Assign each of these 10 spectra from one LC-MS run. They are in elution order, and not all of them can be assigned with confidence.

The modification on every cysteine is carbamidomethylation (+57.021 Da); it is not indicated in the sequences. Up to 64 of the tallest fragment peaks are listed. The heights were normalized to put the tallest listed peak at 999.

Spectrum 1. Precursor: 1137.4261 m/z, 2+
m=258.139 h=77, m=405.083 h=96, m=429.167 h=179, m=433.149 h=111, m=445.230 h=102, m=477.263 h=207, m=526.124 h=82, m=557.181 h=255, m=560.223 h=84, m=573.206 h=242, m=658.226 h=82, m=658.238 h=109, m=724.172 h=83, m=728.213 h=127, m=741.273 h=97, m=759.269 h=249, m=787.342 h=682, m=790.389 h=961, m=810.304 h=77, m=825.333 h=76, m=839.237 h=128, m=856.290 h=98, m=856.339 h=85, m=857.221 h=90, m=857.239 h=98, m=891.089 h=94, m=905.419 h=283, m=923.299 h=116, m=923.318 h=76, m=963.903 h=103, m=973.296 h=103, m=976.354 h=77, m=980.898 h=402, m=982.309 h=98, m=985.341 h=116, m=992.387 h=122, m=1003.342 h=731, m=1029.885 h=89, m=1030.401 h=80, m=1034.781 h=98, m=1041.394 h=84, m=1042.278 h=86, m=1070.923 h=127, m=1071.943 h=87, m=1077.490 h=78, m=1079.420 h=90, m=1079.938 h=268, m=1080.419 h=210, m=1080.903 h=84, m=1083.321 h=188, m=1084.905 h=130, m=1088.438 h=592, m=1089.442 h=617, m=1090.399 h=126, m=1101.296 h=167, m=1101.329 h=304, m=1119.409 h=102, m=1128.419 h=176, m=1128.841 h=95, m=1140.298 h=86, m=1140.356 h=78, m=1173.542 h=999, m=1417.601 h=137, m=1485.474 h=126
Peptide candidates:
#1 S[+79.9663]ETEGSGEDEPGNDPSETTQK [0.70]
#2 SETEGS[+79.9663]GEDEPGNDPSETTQK [0.10]
#3 SET[+79.9663]EGSGEDEPGNDPSETTQK [0.05]
These differ only in where the modification sits.
Protein match: Ubiquitin carboxyl-terminal hydrolase 4 (USP4, Q13107)
Fragment annotation, assuming the first:
429.167 → b4-H3PO4
477.263 → y4
573.206 → b6-H3PO4
728.213 → b7
759.269 → b8-H3PO4
790.389 → y7
839.237 → b8-H2O
857.239 → b8
905.419 → y8
980.898 → y19-NH3 2+
1003.342 → b10-H3PO4
1083.321 → b10-H2O
1088.438 → parent-H3PO4 2+
1101.329 → b10
1128.419 → parent-H2O 2+
1173.542 → y11
1417.601 → y13

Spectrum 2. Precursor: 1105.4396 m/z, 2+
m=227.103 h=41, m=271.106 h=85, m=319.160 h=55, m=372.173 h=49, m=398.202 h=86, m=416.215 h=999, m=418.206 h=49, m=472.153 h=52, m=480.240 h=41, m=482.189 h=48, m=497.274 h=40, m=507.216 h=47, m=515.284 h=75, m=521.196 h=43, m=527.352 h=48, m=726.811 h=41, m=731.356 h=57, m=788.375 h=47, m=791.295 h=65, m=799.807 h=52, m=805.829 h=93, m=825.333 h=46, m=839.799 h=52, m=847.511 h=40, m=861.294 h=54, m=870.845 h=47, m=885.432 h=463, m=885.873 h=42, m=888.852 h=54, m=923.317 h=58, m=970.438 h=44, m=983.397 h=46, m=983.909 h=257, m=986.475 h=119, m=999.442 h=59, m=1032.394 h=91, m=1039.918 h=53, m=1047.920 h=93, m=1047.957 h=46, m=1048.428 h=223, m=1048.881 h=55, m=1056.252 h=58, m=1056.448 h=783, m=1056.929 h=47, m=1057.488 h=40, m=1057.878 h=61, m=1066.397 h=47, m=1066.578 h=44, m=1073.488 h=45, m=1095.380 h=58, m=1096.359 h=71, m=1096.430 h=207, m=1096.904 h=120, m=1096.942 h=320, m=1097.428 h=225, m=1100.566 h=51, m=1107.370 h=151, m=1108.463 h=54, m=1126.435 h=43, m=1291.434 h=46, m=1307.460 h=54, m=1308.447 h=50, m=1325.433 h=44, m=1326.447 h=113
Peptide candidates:
#1 DEPEERS[+79.9663]GDETPGSEVPGDK [0.98]
Precursor error: -2.2 ppm
Bond coverage: 13 of 19
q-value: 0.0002
Protein match: Heterogeneous nuclear ribonucleoprotein U-like protein 2 (HNRNPUL2, Q1KMD3)
Specificity: one end was not made by the enzyme
Residues whose order the peaks leave open: P3-E5, R6-S7, G8-D9, S14-E15, G18-D19
Fragment annotation:
227.103 → internal-EP
319.160 → y3
398.202 → y4-H2O
416.215 → y4
497.274 → y5-H2O
515.284 → y5
731.356 → y7
788.375 → y8
805.829 → y15 2+
825.333 → b7-H3PO4
839.799 → b15-NH3 2+
885.432 → y9
923.317 → b7
983.397 → y18 2+
986.475 → y10
1032.394 → b19 2+
1047.920 → y19 2+
1048.428 → y19 2+ isotope
1056.448 → parent-H3PO4 2+
1095.380 → b9
1096.430 → parent-H2O 2+
1096.942 → parent-NH3 2+
1126.435 → b10-H3PO4
1307.460 → b11-H2O
1308.447 → b11-NH3
1325.433 → b11

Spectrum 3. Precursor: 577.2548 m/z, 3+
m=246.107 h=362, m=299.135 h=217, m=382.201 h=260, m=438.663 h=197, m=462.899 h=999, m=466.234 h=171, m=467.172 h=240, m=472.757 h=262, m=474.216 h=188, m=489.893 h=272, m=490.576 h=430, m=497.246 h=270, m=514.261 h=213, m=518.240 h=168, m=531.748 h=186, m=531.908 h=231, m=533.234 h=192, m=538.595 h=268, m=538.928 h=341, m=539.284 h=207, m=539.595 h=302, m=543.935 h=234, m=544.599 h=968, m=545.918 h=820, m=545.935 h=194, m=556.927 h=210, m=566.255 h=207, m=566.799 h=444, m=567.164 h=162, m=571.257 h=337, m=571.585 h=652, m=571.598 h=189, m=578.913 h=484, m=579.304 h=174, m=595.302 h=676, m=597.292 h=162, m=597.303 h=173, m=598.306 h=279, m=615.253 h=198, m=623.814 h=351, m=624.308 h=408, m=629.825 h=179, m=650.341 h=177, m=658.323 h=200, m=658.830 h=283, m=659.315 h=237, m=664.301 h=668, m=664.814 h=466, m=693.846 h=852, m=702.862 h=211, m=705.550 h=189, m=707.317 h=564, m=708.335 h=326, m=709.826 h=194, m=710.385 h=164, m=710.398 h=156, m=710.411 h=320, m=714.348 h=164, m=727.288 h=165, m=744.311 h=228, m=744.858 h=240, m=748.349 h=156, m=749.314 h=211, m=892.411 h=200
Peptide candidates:
#1 SGTAS[+79.9663]GGSTPHLGGPGPGR [0.85]
Precursor error: -9.0 ppm
Bond coverage: 8 of 18
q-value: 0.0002
Protein match: B-cell lymphoma/leukemia 11B (BCL11B, Q9C0K0)
Residues whose order the peaks leave open: S1-T3, S8-T9, P10-H11, G13-R19
Fragment annotation:
246.107 → b3
299.135 → b4-H2O
466.234 → y5-NH3
472.757 → y10 2+
518.240 → b12-H3PO4 2+
544.599 → parent-H3PO4 3+
566.799 → y12 2+
571.257 → parent-H2O 3+
571.585 → parent-NH3 3+
595.302 → y13 2+
597.303 → y7
615.253 → b14-H2O 2+
623.814 → y14 2+
658.323 → y15-H3PO4 2+
658.830 → y15-H3PO4 2+ isotope
693.846 → y16-H3PO4 2+
707.317 → y15 2+
710.398 → y8

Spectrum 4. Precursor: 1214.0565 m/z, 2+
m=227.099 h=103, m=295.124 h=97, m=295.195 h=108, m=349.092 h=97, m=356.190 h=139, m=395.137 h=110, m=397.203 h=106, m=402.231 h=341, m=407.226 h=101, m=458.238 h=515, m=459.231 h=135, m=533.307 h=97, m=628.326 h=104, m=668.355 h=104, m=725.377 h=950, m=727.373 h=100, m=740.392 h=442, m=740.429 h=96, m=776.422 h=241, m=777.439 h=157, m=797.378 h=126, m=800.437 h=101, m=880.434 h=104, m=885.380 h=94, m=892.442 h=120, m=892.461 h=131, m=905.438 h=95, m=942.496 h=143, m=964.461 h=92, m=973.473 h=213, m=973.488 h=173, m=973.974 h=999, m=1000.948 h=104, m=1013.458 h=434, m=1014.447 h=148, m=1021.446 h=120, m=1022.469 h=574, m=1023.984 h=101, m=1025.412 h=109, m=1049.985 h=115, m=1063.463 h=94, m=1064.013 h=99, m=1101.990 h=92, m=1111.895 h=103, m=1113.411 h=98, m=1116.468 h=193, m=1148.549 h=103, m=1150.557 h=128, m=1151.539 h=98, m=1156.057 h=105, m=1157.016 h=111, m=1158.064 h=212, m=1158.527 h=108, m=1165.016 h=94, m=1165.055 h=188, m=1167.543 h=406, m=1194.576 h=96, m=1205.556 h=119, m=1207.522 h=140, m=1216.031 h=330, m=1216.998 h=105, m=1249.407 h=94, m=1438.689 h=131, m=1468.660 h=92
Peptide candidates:
#1 GPTQPPVVSSTNEGSPS[+79.9663]PPEPTGK [0.35]
#2 GPTQPPVVSSTNEGS[+79.9663]PSPPEPTGK [0.25]
These differ only in where the modification sits.
Fragment annotation, assuming the first:
402.231 → y4
628.326 → y6
725.377 → y7
776.422 → b8
973.473 → y20-H3PO4 2+
1013.458 → y20-H2O 2+
1022.469 → y20 2+
1116.468 → y11-NH3
1148.549 → b12-NH3
1165.055 → parent-H3PO4 2+
1438.689 → b15

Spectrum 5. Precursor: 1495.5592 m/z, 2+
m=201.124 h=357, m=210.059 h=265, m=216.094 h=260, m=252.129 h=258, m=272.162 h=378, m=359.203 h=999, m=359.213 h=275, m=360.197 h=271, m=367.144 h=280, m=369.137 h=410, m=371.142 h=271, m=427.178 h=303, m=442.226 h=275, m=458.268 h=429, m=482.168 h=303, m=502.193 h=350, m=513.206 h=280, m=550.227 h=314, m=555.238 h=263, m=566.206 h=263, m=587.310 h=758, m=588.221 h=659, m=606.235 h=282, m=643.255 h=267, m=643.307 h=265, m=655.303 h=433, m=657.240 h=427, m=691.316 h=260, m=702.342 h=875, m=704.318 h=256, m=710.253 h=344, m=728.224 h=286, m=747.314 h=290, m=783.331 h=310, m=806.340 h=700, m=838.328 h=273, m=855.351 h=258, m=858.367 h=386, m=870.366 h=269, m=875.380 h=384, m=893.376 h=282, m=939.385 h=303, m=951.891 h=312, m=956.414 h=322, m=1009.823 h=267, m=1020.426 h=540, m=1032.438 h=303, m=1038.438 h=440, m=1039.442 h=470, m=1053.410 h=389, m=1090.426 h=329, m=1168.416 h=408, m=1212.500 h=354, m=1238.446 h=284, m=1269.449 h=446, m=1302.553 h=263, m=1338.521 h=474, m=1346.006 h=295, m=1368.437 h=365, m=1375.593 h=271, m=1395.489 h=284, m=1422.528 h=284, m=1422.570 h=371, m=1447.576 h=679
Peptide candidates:
#1 SISQSSTDSYSSAASYTDS[+79.9663]S[+79.9663]DDEVSPR as its M+1 isotope [0.70]
#2 SISQSSTDSYSSAASYT[+79.9663]DS[+79.9663]SDDEVSPR as its M+1 isotope [0.10]
These differ only in where the modification sits.
Fragment annotation, assuming the first:
201.124 → b2
359.203 → y3
458.268 → y4
587.310 → y5
691.316 → b7
702.342 → y6
806.340 → b8
875.380 → b9-H2O
893.376 → b9
1038.438 → b10-H2O
1039.442 → b10-H2O isotope
1168.416 → y10-H3PO4
1212.500 → b12-H2O
1238.446 → y23-H3PO4 2+
1269.449 → y11-H3PO4
1346.006 → y25-H3PO4 2+

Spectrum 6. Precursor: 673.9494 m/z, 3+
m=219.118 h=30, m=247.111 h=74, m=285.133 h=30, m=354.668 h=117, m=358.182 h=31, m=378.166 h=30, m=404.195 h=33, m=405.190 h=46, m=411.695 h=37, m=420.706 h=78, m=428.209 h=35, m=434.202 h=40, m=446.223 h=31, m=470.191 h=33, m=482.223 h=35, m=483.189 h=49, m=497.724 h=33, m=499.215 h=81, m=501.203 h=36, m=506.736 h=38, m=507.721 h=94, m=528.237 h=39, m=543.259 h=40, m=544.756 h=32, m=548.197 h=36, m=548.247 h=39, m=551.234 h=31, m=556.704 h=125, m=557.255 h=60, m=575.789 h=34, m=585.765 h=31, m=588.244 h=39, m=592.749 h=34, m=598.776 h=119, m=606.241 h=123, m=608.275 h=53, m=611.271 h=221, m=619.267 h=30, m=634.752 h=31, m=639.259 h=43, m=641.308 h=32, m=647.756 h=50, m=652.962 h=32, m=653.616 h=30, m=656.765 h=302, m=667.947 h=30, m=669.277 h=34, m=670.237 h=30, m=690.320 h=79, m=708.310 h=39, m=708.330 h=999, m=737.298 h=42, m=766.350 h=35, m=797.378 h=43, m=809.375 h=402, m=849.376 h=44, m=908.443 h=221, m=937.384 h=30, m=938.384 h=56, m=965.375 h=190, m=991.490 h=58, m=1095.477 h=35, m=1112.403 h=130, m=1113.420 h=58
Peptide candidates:
#1 FHDTSS[+79.9663]PLM[+15.9949]VTPPSAEAH [0.85]
#2 FHDTS[+79.9663]SPLM[+15.9949]VTPPSAEAH [0.05]
These differ only in where the modification sits.
Precursor error: -9.0 ppm
Bond coverage: 8 of 17
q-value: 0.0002
Protein match: Epidermal growth factor receptor substrate 15-like 1 (EPS15L1, Q9UBC2)
Specificity: one end was not made by the enzyme
Residues whose order the peaks leave open: F1-H2, D3-T4, S6-L8, P13-H18
Fragment annotation, assuming the first:
247.111 → internal-M[+15.9949]V
285.133 → b2
354.668 → y7 2+
405.190 → y8 2+
434.202 → b8-H3PO4 2+
482.223 → internal-PPSAE
483.189 → b8 2+
501.203 → b4
507.721 → b9-H3PO4 2+
528.237 → y10 2+
556.704 → b9 2+
557.255 → b10-H3PO4 2+
575.789 → y11-H2O 2+
588.244 → b5
606.241 → b10 2+
611.271 → y6
647.756 → b11-H2O 2+
656.765 → b11 2+
667.947 → parent-H2O 3+
690.320 → y7-H2O
708.330 → y7
809.375 → y8
908.443 → y9
965.375 → b8
1112.403 → b9

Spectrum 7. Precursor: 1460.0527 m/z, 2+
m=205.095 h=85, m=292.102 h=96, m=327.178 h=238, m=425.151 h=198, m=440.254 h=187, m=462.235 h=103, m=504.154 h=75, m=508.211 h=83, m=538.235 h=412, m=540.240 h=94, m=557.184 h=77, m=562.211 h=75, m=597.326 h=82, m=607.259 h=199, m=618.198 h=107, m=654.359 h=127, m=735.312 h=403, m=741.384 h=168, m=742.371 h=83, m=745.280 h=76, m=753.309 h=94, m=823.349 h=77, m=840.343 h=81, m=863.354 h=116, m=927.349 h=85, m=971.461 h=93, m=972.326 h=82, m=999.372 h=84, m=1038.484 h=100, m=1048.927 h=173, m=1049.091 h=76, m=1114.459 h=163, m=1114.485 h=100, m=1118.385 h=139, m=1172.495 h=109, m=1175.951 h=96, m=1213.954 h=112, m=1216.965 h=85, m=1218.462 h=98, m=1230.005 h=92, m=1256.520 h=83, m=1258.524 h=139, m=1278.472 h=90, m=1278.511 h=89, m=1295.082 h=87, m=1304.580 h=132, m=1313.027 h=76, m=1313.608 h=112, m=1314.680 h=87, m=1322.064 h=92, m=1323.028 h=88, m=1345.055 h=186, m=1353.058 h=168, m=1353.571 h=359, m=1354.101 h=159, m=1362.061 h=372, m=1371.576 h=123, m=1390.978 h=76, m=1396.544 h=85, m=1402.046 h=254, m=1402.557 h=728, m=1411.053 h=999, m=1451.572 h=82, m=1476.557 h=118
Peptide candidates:
#1 S[+79.9663]RTLS[+79.9663]QSS[+79.9663]ESGTLSSGPPGHTMEVSC [0.50]
#2 S[+79.9663]RTLS[+79.9663]QS[+79.9663]SESGTLSSGPPGHTMEVSC [0.35]
These differ only in where the modification sits.
Protein match: Protein NDRG2 (NDRG2, Q9UN36)
Fragment annotation, assuming the first:
327.178 → b3-H3PO4
425.151 → b3
440.254 → b4-H3PO4
538.235 → b4
607.259 → b5-H3PO4
735.312 → b6-H3PO4
1114.459 → y10
1118.385 → b9-H3PO4
1258.524 → y12
1278.511 → b24-H3PO4 2+
1411.053 → parent-H3PO4 2+
1476.557 → b13-H3PO4

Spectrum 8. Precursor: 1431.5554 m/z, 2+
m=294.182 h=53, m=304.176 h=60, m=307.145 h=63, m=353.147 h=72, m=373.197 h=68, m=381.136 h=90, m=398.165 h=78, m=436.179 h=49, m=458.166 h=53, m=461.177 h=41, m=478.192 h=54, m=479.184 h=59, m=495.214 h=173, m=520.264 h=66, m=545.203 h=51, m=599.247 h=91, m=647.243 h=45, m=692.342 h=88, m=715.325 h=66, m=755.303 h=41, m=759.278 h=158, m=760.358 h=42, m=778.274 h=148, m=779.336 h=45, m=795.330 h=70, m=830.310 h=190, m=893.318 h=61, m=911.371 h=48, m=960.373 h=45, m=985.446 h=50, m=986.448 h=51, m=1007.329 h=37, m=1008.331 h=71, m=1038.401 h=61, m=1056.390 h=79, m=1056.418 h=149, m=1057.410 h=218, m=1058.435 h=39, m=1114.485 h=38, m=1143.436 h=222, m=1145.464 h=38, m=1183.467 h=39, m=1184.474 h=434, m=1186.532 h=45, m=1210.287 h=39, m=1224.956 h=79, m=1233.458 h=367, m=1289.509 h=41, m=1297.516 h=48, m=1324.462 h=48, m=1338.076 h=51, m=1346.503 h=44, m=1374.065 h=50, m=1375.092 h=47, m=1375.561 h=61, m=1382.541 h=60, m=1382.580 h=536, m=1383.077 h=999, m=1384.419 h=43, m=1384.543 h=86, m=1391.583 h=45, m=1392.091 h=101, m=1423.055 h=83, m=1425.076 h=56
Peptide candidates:
#1 GNPEPPVSGEMDDNS[+79.9663]LSPEACYECK [0.75]
#2 GNPEPPVS[+79.9663]GEMDDNSLSPEACYECK [0.05]
#3 GNPEPPVSGEMDDNSLS[+79.9663]PEACYECK [0.05]
These differ only in where the modification sits.
Protein match: Fibrillin-1 (FBN1, P35555)
Fragment annotation, assuming the first:
294.182 → internal-PPV
307.145 → y2
381.136 → b4-NH3
398.165 → b4
436.179 → y3
458.166 → internal-PEAC
478.192 → b5-NH3
495.214 → b5
599.247 → y4
759.278 → y5
760.358 → b8-H2O
830.310 → y6
1038.401 → y8-H2O
1056.418 → y8
1143.436 → y9
1297.516 → y22 2+
1382.580 → parent-H3PO4 2+
1383.077 → parent-H3PO4 2+ isotope
1423.055 → parent-NH3 2+

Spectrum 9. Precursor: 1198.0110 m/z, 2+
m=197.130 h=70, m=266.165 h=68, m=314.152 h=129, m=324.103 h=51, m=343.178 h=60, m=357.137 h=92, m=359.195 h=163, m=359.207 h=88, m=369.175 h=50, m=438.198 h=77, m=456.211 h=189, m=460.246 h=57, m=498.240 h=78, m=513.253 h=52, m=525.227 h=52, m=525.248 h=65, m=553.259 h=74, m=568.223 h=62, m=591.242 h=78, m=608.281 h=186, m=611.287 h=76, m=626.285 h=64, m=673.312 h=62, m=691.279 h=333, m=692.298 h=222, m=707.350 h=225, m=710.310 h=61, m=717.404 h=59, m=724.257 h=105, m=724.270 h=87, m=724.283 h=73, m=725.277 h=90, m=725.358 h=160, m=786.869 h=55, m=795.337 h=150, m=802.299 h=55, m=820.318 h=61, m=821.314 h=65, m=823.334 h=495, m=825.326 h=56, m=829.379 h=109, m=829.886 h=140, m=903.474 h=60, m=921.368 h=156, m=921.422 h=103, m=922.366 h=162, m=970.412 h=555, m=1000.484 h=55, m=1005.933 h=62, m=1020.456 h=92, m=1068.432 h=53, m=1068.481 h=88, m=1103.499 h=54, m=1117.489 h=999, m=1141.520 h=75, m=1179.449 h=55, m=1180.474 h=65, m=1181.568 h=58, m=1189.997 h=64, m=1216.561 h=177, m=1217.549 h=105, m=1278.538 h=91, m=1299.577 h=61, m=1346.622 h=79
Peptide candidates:
#1 DGSPVPSS[+79.9663]PFQVPVTEGCDPSR [0.95]
#2 DGSPVPS[+79.9663]SPFQVPVTEGCDPSR [0.05]
These differ only in where the modification sits.
Precursor error: -5.2 ppm
Bond coverage: 11 of 21
Protein match: Filamin-A (FLNA, P21333)
Specificity: one end was not made by the enzyme
Residues whose order the peaks leave open: D1-S3, S7-Q11, G17-D19, P20-R22
Fragment annotation, assuming the first:
357.137 → b4
359.207 → y3
438.198 → b5-H2O
456.211 → b5
553.259 → b6
691.279 → y6
724.270 → internal-PSS[+79.9663]PFQ
802.299 → y7-H2O
820.318 → y7
821.314 → y7 isotope
829.379 → y15-H3PO4 2+
829.886 → y15-H3PO4 2+ isotope
921.368 → y8
921.422 → y17-H3PO4 2+
922.366 → y8 isotope
970.412 → y17 2+
1020.456 → y9
1068.481 → y19 2+
1103.499 → y20-NH3 2+
1117.489 → y10
1179.449 → b11
1216.561 → y11
1278.538 → b12

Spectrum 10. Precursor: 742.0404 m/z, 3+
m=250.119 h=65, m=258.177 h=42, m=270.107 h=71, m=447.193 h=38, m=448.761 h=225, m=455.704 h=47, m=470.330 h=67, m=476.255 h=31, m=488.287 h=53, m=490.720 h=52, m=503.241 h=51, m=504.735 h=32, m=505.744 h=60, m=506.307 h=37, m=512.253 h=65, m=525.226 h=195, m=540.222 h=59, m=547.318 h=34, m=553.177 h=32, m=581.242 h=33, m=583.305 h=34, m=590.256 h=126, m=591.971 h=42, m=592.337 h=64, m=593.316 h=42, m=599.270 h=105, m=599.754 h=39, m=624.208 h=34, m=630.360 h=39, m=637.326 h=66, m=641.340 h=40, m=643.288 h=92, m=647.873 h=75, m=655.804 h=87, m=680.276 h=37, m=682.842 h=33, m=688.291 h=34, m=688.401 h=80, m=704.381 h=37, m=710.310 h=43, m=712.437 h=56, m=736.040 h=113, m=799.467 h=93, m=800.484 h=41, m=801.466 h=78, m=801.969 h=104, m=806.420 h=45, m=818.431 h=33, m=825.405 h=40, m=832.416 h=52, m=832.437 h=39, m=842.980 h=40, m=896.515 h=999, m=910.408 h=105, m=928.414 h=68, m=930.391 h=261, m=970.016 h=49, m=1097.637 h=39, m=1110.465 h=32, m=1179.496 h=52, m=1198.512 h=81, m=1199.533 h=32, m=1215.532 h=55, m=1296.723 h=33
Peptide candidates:
#1 ASEPGT[+79.9663]PPLPTSLPSQNPILK [0.85]
#2 AS[+79.9663]EPGTPPLPTSLPSQNPILK [0.05]
These differ only in where the modification sits.
Precursor error: -8.7 ppm
Bond coverage: 7 of 20
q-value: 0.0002
Protein match: Serrate RNA effector molecule homolog (SRRT, Q9BXP5)
Specificity: one end was not made by the enzyme
Residues whose order the peaks leave open: A1-T6, P7-L9, P10-S12, Q16-N17, P18-K21
Fragment annotation, assuming the first:
270.107 → b3-H2O
448.761 → y8 2+
470.330 → y4
525.226 → b6-H3PO4
583.305 → internal-PTSLPS
637.326 → internal-PSQNPI
643.288 → internal-PGT[+79.9663]PPL
647.873 → y12 2+
712.437 → y6
736.040 → parent-H2O 3+
799.467 → y7
801.466 → y15 2+
801.969 → y15 2+ isotope
832.416 → b9-H3PO4
842.980 → y16-H3PO4 2+
896.515 → y8
930.391 → b9
1110.465 → b11-H2O
1215.532 → b12

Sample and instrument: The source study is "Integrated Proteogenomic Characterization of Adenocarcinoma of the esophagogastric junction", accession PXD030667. Species of origin: Homo sapiens. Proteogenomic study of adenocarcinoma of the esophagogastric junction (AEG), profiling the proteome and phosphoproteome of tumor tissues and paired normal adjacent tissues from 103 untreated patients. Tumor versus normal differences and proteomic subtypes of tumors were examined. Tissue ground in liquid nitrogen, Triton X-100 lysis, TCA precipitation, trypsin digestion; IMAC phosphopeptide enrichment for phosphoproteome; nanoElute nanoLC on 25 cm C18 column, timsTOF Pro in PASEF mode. The digesting enzyme was trypsin.